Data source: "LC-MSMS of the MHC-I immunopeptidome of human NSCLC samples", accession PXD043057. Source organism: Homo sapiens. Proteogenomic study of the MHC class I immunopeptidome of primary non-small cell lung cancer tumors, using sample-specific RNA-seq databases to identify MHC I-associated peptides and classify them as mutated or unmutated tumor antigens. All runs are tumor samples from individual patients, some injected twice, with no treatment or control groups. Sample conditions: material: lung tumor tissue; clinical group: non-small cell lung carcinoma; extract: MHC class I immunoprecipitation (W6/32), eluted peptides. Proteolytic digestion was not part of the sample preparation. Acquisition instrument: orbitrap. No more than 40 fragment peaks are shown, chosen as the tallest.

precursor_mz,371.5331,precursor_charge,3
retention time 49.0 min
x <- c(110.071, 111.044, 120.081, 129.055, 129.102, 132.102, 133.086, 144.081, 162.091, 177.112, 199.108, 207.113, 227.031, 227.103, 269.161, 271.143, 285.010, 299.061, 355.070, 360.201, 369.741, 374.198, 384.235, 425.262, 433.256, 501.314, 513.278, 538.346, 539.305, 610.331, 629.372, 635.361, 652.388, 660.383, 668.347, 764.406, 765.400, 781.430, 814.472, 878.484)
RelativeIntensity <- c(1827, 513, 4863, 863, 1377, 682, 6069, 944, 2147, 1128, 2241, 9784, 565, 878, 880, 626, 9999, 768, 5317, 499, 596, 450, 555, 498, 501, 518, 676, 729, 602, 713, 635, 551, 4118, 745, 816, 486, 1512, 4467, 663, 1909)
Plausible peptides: {"SFPENLRHL": "high"}
Modified residues: none
Formula: C50H77N15O14
Explained intensity: 49%
Bonds covered: 8 of 8
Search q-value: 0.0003
Precursor neutral mass: 1111.577 Da
Residues whose order the peaks leave open: none
Fragment matches: {"207.11": "a2", "120.08": "F immonium", "781.43": "y6", "652.39": "y5", "199.11": "internal PE-CO", "878.48": "y7", "110.07": "H immonium", "269.16": "y2", "227.10": "internal PE", "538.35": "y4", "610.33": "internal PENLR", "132.10": "y1", "513.28": "y8 2+", "384.24": "internal NLR", "635.36": "y5-NH3", "425.26": "y3", "764.41": "y6-NH3"}